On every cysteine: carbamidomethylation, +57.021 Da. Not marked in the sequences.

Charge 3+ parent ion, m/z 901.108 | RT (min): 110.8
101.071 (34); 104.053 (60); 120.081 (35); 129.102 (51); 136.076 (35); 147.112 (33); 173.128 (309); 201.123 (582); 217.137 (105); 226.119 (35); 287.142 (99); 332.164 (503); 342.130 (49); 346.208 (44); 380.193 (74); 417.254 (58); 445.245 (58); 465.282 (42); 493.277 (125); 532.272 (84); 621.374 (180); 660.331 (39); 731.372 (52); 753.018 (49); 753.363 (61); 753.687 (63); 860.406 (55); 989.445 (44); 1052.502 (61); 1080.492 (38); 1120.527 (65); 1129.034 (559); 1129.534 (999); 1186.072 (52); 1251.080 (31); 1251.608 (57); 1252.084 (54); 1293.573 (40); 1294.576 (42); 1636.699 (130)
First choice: TVMIPGPQLKPEEEYEEAQGEAQK (almost certain)
Molecular formula: C117H185N29O42S
Calculated monoisotopic mass: 2700.2953 Da
Explained intensity: 83%
Cleavages seen: 11 of 23
Protein: Large ribosomal subunit protein mL45 (MRPL45, Q9BRJ2)
Position in protein: 279-302
Precursor neutral mass: 2700.302 Da
Order not shown by the fragments: T1-V2, P5-K10, P11-Y15, G20-E21, A22-Q23
Annotated peaks: 101.071: Q immonium, 104.053: M immonium, 129.102: y1-H2O, 136.076: Y immonium, 147.112: y1, 173.128: a2, 201.123: b2, 226.119: internal PQ, 332.164: b3, 346.208: y3, 380.193: internal PGPQ, 417.254: a4, 445.245: b4, 493.277: internal PGPQL, 532.272: y5, 621.374: internal PGPQLK, 660.331: y6, 731.372: y7, 860.406: y8, 989.445: y9, 1120.527: y20-NH3 2+, 1129.034: y20 2+, 1129.534: y20 2+ M+1, 1251.080: y22 2+, 1636.699: y14

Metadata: Species: Homo sapiens. Proteolytic enzyme: trypsin. Fragmentation | HCD.